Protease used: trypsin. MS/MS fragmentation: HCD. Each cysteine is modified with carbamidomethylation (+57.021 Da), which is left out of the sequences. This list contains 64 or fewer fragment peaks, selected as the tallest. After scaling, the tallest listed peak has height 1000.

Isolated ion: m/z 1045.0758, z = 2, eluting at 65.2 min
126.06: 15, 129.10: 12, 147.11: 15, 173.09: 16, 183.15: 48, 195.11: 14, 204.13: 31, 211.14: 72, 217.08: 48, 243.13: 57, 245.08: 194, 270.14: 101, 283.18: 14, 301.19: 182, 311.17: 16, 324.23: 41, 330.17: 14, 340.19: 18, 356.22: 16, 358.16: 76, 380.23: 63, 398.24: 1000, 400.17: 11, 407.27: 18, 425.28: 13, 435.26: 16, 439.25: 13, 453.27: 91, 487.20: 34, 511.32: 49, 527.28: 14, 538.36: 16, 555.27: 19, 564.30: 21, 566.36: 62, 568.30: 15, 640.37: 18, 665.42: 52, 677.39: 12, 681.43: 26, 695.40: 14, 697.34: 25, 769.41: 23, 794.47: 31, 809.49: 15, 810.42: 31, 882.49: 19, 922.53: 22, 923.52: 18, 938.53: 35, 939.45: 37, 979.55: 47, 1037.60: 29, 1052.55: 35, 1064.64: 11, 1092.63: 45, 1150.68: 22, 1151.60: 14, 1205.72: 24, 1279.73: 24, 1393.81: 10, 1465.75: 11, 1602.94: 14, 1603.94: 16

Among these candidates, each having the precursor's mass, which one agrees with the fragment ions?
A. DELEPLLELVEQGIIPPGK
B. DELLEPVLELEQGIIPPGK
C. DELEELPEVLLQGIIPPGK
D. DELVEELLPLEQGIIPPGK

It is A, DELEPLLELVEQGIIPPGK. b and y ions matched: 20 for A, 13 for B, 12 for C and 12 for D.

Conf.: 0.99
Peak annotations:
398.24	y4
245.08	b2
301.19	y3
453.27	internal LEPL
358.16	b3
211.14	internal PL
380.23	y4-H2O
566.36	internal PLLEL
243.13	internal EL
665.42	internal PLLELV
511.32	y5
217.08	a2
183.15	internal PL-CO
324.23	internal PLL
1052.55	b9
938.53	y9
487.20	b4
810.42	b7
204.13	y2
1037.60	y10
681.43	y7
697.34	b6
1279.73	y12
1150.68	y11
340.19	internal LEP
640.37	y12++
1603.94	y15 M+1
356.22	internal LLE
809.49	y8
147.11	y1
330.17	a3
283.18	y3-H2O
1602.94	y15
195.11	internal PP
129.10	y1-H2O
1465.75	b13